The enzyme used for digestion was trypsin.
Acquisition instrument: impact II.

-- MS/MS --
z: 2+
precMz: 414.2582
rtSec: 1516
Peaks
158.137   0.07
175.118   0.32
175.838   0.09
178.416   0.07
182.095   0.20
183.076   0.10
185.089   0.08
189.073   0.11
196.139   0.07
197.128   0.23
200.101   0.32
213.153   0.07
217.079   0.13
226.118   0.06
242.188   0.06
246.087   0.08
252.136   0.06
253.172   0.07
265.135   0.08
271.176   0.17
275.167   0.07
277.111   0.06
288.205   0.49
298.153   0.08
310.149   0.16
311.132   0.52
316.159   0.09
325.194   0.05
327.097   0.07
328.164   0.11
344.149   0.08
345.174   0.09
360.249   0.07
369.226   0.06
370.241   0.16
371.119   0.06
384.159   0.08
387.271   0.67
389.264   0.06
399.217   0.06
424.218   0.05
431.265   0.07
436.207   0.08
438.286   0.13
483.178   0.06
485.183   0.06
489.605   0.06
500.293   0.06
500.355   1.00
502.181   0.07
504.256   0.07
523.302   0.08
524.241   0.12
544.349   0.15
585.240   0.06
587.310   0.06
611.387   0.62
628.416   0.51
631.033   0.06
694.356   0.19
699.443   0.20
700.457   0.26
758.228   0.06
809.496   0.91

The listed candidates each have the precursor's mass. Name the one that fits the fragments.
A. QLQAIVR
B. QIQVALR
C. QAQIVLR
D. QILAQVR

Choice C (QAQIVLR). For the b and y ions, the match counts are 3 for A, 3 for B, 8 for C and 2 for D.

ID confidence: 99%
Fragment matches: 175.118: y1, 182.095: b2-H2O, 183.076: b2-NH3, 200.101: b2, 271.176: y2-NH3, 288.205: y2, 310.149: b3-H2O, 311.132: b3-NH3, 328.164: b3, 370.241: y3-NH3, 387.271: y3, 424.218: b4-NH3, 500.355: y4, 611.387: y5-NH3, 628.416: y5, 699.443: y6